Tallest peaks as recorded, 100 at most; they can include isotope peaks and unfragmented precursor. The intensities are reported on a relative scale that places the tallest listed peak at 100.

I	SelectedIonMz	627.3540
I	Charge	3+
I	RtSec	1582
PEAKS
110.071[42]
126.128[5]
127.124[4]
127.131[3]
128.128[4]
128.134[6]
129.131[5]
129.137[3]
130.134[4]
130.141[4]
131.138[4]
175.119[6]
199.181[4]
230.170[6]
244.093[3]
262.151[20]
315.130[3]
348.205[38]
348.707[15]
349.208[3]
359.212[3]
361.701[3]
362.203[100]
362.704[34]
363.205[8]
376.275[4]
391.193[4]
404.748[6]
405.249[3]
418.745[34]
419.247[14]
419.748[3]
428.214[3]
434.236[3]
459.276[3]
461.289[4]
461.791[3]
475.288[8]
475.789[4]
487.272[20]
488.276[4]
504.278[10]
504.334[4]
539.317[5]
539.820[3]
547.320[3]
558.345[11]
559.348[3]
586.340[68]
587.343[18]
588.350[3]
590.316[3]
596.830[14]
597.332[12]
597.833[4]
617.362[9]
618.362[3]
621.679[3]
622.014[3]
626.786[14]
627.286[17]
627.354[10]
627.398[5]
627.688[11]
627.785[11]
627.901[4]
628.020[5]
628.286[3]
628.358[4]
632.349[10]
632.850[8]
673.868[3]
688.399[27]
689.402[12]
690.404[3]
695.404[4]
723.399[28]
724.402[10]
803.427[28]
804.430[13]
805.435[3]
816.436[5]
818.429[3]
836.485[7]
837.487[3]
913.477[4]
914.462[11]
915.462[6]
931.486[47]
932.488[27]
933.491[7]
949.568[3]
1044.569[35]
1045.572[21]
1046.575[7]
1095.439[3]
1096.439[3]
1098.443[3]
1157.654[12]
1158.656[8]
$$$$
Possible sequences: {"[+229.1629]-EQVHLIQN[+0.9840]AIIESR": "near certain"}
Elemental formula: C79[13C]4H139N22[15N]O26
Theoretical neutral mass: 1879.0366 Da
Error: +1.9 ppm
Intensity explained: 84%
Backbone bonds with an ion: 13 of 13
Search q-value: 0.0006
Protein's organism: Homo sapiens
Observed mass: 1879.040 Da
Peaks accounted for: 362.203 b4++ | 586.340 b3+ | 931.486 y8+ | 110.071 immonium H | 1044.569 y9+ | 418.745 b5++ | 362.704 b4++ iso1 | 803.427 y7+ | 723.399 b4+ | 688.399 y6+ | 932.488 y8+ iso1 | 1045.572 y9+ iso1 | 487.272 b2+ | 262.151 y2+ | 587.343 b3+ iso1 | 419.247 b5++ iso1 | 596.830 b8++ | 804.430 y7+ iso1 | 689.402 y6+ iso1 | 597.332 b8++ iso1 | 1157.654 y10+ | 627.688 p+++ iso1 | 914.462 y8-NH3+ | 558.345 a3+ | 627.354 p+++ | 632.349 b9++ | 504.278 y4+ | 724.402 b4+ iso1 | 617.362 y5+ | 363.205 b4++ iso2 | 475.288 b6++ | 632.850 b9++ iso1 | 1158.656 y10+ iso1 | 933.491 y8+ iso2 | 836.485 b5+ | 1046.575 y9+ iso2 | 230.170 whole tag | 915.462 y8-NH3+ iso1 | 175.119 y1+ | 128.134 reporter | 628.020 p+++ iso2 | 126.128 reporter | 129.131 reporter | 539.317 b7++ | 913.477 y8-H2O+ | 127.124 reporter | 597.833 b8++ iso2 | 131.138 reporter | 695.404 a4+ | 391.193 y3+ | 130.141 reporter | 475.789 b6++ iso1 | 130.134 reporter | 488.276 b2+ iso1 | 128.128 reporter | 628.358 p+++ iso3 | 837.487 b5+ iso1 | 459.276 a2+ | 618.362 y5+ iso1 | 428.214 internal IQN[+0.9840]A | 419.748 b5++ iso2 | 129.137 reporter | 622.014 p-NH3+++ iso1 | 127.131 reporter | 559.348 a3+ iso1 | 805.435 y7+ iso2 | 621.679 p-NH3+++ | 359.212 b1+ | 539.820 b7++ iso1 | 244.093 internal QN[+0.9840] | 690.404 y6+ iso2 | 315.130 internal QN[+0.9840]A | 949.568 b6+ | 588.350 b3+ iso2

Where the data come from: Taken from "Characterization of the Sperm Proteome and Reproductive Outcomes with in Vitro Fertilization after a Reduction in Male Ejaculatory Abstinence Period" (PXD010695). The origin of the sample is Homo sapiens. The peptides result from digestion with trypsin. Instrument used: Orbitrap Fusion. Fragmentation used: HCD.